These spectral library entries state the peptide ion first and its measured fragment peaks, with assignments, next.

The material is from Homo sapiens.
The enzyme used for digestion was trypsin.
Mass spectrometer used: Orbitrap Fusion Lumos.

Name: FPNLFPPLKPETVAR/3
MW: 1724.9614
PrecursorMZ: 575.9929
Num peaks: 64
175.119 4 y1+
183.149 2 int. PL-CO
184.108 2 int. PN-CO
199.107 3 int. PE-CO
200.139 8 int. NL-CO
211.144 2 int. PL
212.103 18 int. PN
217.133 17 a2+
227.102 3 int. PE
228.134 7 int. NL
229.131 2 y2-NH3+
242.185 2 int. LK
245.128 11 b2+
280.165 2
308.196 6 int. PPL
325.187 20 int. PNL
327.681 2 y6-H2O++
336.687 24 y6++
339.240 4 int. PLK
345.224 2 y3+
359.172 8 b3+
369.888 2
375.203 6 int. NLF
400.734 7 y7++
427.234 7
436.292 23 int. PPLK
444.261 13 a4+
446.272 12 y4+
455.239 2
455.263 2 int. LFPP
472.256 18 b4+
505.804 12 y9++
521.304 1
526.972 18 y14+++
554.330 100 y10++
569.310 3 int. PNLFP
570.653 2
574.306 2
591.330 7 a5+
602.301 3 b5-NH3+
618.861 2 y11-H2O++
619.326 12 b5+
627.864 19 y11++
655.343 2 y6-NH3+
672.368 87 y6+
684.405 8 y12++
687.384 2
689.397 2
716.377 4 b6+
732.915 2 y13-NH3++
733.421 2 y13-NH3++ isotope
741.428 17 y13++
746.916 3
779.445 5
789.953 5 y14++
790.455 6 y14++ isotope
800.462 10 y7+
898.518 3 a8+
909.496 2
913.545 5 y8+
926.513 6 b8+
1010.599 21 y9+
1107.650 24 y10+
1254.718 2 y11+
Reliability: 99%